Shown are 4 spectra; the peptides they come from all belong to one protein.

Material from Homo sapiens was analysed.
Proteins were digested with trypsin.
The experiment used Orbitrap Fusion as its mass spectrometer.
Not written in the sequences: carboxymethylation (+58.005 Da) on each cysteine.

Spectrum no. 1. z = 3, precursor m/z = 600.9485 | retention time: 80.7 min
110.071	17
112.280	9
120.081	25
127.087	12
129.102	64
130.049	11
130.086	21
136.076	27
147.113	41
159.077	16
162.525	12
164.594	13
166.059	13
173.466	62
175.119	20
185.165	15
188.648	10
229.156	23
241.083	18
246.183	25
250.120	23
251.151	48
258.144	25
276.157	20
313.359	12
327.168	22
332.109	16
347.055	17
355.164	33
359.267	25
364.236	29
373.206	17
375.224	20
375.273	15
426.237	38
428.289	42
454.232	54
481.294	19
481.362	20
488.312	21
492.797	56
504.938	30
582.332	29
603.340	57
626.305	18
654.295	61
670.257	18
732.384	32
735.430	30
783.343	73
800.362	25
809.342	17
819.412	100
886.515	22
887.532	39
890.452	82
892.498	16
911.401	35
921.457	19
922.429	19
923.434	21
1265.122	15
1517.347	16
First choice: IHLCEEQASEDLVEK (secure)
Peak identities: 819.412 = y7, 890.452 = y8, 783.343 = b6, 129.102 = y1-H2O, 654.295 = b5, 603.340 = y5, 251.151 = b2, 147.113 = y1, 911.401 = b7, 732.384 = y6, 364.236 = b3, 258.144 = y2-H2O, 130.086 = y1-NH3, 488.312 = y4, 375.224 = y3, 276.157 = y2, 626.305 = a5, 110.071 = H immonium, 332.109 = internal SED

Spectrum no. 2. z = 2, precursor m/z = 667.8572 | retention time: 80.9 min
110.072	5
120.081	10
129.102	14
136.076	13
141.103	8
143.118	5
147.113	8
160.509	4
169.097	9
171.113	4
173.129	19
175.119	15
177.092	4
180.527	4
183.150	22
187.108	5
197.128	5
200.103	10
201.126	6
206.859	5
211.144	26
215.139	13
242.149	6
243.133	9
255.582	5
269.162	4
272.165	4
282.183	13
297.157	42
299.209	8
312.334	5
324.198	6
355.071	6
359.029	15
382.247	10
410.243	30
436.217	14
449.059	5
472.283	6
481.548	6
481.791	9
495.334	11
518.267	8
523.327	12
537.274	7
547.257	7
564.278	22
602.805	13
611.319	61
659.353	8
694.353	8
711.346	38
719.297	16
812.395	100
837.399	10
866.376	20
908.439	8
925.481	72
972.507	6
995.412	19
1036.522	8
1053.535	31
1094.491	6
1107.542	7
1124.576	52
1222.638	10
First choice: LPAQLTFQSSSR (secure)
Peak identities: 812.395 = y7, 925.481 = y8, 611.319 = y11++, 1124.576 = y10, 297.157 = internal PAQ, 711.346 = y6, 1053.535 = y9, 410.243 = b4, 211.144 = b2, 183.150 = a2, 564.278 = y5, 175.119 = y1, 436.217 = y4, 215.139 = internal LT, 602.805 = y11-NH3++, 282.183 = b3, 523.327 = b5, 495.334 = a5, 200.103 = internal AQ, 120.081 = F immonium, 382.247 = a4, 169.097 = internal PA, 518.267 = y9-H2O++, 141.103 = internal PA-CO, 659.353 = precursor-NH3++, 1107.542 = y10-NH3, 242.149 = internal QL, 197.128 = internal LT-H2O

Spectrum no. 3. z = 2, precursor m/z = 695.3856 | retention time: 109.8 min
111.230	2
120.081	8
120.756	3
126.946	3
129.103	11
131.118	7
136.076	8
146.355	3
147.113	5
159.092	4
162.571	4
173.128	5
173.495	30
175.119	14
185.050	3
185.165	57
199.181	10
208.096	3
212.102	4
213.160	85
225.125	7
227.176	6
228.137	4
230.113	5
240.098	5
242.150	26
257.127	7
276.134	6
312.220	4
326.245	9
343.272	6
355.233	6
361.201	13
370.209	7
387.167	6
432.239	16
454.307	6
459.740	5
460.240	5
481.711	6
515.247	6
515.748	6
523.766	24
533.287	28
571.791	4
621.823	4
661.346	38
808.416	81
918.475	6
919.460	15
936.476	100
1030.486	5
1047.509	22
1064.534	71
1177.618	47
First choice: VLLQQFQTAWR (secure)
Peak identities: 936.476 = y7, 213.160 = b2, 808.416 = y6, 1064.534 = y8, 185.165 = a2, 1177.618 = y9, 661.346 = y5, 533.287 = y4, 242.150 = internal LQ, 523.766 = y8-H2O++, 1047.509 = y8-NH3, 432.239 = y3, 175.119 = y1, 361.201 = y2, 199.181 = internal LL-CO, 326.245 = b3, 120.081 = F immonium, 370.209 = internal LQQ, 257.127 = internal QQ, 454.307 = b4, 227.176 = internal LL, 276.134 = internal QF, 459.740 = y7-H2O++, 159.092 = W immonium

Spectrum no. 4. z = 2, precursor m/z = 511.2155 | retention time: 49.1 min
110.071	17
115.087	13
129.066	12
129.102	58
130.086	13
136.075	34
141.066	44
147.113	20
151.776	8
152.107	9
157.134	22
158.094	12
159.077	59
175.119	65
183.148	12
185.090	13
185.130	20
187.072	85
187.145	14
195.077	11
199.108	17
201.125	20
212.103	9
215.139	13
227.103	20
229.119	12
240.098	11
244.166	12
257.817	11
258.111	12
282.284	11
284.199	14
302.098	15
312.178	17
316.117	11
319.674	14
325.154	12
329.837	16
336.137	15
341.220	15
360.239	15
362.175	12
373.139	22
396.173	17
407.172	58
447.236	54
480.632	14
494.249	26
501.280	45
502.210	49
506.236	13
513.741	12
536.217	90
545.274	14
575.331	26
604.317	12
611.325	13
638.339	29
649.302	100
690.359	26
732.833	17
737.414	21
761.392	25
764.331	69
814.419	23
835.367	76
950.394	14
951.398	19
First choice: ADADLEACR (secure)
Peak identities: 649.302 = y5, 536.217 = y4, 187.072 = b2, 835.367 = y7, 764.331 = y6, 175.119 = y1, 159.077 = a2, 407.172 = y3, 502.210 = precursor-H2O++, 373.139 = b4, 201.125 = internal DL-CO, 302.098 = internal DAD, 336.137 = y2, 950.394 = y8, 158.094 = y1-NH3, 325.154 = y5++, 229.119 = internal DL, 258.111 = b3, 240.098 = b3-H2O

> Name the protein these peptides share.
Limbin (EVC2, Q86UK5).

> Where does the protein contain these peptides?
LPAQLTFQSSSR (261-272), ADADLEACR (391-399), VLLQQFQTAWR (875-885), IHLCEEQASEDLVEK (929-943).

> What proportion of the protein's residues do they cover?
Sequence coverage: 47/1308 residues, 4%.